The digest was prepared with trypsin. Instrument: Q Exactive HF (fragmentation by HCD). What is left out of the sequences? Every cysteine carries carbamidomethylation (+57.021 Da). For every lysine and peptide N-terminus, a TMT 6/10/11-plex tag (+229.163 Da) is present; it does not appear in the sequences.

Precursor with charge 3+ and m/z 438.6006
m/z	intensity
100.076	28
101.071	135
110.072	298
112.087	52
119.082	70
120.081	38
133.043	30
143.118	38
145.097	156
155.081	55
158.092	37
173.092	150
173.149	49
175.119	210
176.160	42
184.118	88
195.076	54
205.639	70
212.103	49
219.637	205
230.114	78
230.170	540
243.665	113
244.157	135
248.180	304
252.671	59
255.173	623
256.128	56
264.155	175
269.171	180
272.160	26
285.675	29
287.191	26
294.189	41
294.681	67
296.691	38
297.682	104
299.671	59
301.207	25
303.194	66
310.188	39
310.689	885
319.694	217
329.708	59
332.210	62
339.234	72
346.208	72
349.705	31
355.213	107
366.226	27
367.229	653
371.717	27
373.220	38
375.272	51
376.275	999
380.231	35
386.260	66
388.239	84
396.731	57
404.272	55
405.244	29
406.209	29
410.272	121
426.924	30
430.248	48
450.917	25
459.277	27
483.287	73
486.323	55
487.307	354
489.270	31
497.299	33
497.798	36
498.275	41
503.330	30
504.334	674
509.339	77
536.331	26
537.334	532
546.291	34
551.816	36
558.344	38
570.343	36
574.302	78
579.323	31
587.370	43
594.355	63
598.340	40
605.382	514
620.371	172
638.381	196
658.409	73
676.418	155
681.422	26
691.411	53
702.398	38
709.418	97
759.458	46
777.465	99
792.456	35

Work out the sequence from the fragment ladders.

A neutral mass of 1312.780 Da follows from the precursor at m/z 438.6006 with charge 3+.

The y ions, taken from the C-terminus, build up from water plus a proton (19.018):
y1 376.275: +357.257 = K(+229.16)
y2 504.334: +128.059 = Q
y3 605.382: +101.048 = T
y4 676.418: +71.036 = A
y5 777.465: +101.047 = T
The last y ion falls 536.32 short of MH+, which corresponds to an unassigned stretch

b fragments, read from the N-terminus, starting with one proton (1.007):
b1 367.229: +366.222 = H with the terminal +229.16
b3 537.334: +170.105 = possibly A + V, or G + L/I
b4 638.381: +101.047 = T
b5 709.418: +71.037 = A
MH+ less water exceeds the last b ion by 586.36, corresponding to an unassigned stretch

That gives H[170.105 Da]TATQK; these steps do not settle the rest.

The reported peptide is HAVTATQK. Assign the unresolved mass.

AV accounts for the 170.105 gap (calc. 170.106).
Whole peptide: calculated 1312.787 Da, measured 1312.780.

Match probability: 99%
Ion assignments: 376.275: y1; 310.689: b4-H2O²⁺; 504.334: y2; 367.229: b1; 230.170: intact tag; 537.334: b3; 605.382: y3; 487.307: y2-NH3; 110.072: Imm-H; 319.694: b4²⁺; 219.637: b2²⁺; 638.381: b4; 269.171: b3²⁺; 620.371: b4-H2O; 145.097: internal TA-CO; 676.418: y4; 173.092: internal TA; 244.157: y2-NH3²⁺; 101.071: Imm-Q; 410.272: a2; 355.213: b5²⁺; 777.465: y5; 709.418: b5; 184.118: b1²⁺; 230.114: internal TQ; 509.339: a3; 658.409: y4-H2O; 339.234: a1; 346.208: b5-H2O²⁺; 294.681: y3-NH3²⁺; 303.194: y3²⁺; 329.708: y4-H2O²⁺; 252.671: y2²⁺; 396.731: b6-H2O²⁺; 155.081: internal TA-H2O; 486.323: y2-H2O; 691.411: b5-H2O; 212.103: internal TQ-H2O; 759.458: y5-H2O; 587.370: y3-H2O; 294.189: y3-H2O²⁺; 380.231: y5-H2O²⁺; 792.456: b6-H2O; 272.160: internal AVT; 681.422: a5